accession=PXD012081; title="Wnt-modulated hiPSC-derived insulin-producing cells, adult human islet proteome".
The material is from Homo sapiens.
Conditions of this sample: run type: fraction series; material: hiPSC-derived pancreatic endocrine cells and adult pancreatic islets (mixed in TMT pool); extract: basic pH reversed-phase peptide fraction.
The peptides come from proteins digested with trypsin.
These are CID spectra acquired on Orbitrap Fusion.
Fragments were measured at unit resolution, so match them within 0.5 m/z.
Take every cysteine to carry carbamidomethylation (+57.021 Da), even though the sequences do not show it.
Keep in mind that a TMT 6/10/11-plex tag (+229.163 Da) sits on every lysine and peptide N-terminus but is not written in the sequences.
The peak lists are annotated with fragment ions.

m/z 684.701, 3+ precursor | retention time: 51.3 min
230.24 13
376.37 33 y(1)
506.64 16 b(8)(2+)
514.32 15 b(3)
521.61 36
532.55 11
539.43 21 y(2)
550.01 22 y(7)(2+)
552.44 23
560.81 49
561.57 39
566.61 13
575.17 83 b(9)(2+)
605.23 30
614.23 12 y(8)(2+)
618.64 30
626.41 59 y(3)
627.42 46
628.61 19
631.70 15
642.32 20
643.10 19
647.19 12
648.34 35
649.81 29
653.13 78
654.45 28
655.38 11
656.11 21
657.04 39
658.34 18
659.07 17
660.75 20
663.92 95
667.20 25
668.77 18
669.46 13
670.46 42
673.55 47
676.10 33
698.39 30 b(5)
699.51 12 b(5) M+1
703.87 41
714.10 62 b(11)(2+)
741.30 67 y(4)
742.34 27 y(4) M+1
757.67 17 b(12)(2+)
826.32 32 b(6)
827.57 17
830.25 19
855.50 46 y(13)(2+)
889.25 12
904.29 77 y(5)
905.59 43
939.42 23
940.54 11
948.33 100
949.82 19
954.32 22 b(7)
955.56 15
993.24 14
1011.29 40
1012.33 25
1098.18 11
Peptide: IGNLAQQGHYDSYK (very strong)
Theoretical neutral mass: 2051.0842 Da; Matched intensity: 33%; Protein match: Paired box protein Pax-9 (PAX9, P55771); Position in protein: 131-144; Species: Homo sapiens; Measured neutral mass: 2051.081 Da